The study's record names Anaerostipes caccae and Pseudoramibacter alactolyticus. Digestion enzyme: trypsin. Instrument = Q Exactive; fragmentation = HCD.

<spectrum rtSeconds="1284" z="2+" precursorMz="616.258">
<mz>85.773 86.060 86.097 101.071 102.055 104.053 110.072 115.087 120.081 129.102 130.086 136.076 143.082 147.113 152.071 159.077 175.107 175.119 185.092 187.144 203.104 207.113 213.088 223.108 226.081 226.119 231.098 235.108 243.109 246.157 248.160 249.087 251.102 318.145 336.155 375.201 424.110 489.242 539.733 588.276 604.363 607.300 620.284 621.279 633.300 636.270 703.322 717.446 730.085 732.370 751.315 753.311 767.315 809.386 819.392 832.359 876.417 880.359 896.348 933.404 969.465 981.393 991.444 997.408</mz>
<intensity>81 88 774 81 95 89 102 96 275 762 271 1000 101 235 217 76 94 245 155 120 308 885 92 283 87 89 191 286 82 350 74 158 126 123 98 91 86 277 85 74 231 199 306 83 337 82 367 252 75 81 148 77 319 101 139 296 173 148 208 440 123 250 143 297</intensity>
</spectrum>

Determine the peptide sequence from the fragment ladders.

Precursor m/z = 616.258, charge = 2+, neutral mass = 1230.501 Da.

Reading from the C-terminal end, the y series starts at water plus a proton (19.018):
y1 175.119: +156.101 = R
y2 246.157: +71.038 = A
y3 375.201: +129.044 = E
y4 489.242: +114.041 = N
y5 620.284: +131.042 = M
y6 767.315: +147.031 = M(+15.99)
y7 896.348: +129.033 = E
y8 997.408: +101.060 = T
From the last y ion up to MH+: 234.10 = possibly A + Y, or F + S, or H + P

b ions read from the N-terminal end; the starting point is a proton (1.007):
b2 235.108: +234.101 = possibly A + Y, or F + S, or H + P
b3 336.155: +101.047 = T

These singly charged ions give only part of the sequence: <gap 234.101>TEM[+15.9949]MNEAR.

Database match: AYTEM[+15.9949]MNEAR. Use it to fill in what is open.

- AY: calculated 234.100, observed 234.101
Whole peptide: calculated 1230.501 Da, measured 1230.501.

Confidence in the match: 85%
Lower-ranked matches: AYTEMM[+15.9949]NEAR 15%
What each peak is for the leading candidate:
102.055	imm. E
104.053	imm. M
136.076	imm. Y
175.119	y1+
207.113	a2+
235.108	b2+
246.157	y2+
318.145	b3-H2O+
336.155	b3+
375.201	y3+
489.242	y4+
620.284	y5+
703.322	y6-CH4SO+
767.315	y6+
832.359	y7-CH4SO+
896.348	y7+
933.404	y8-CH4SO+
997.408	y8+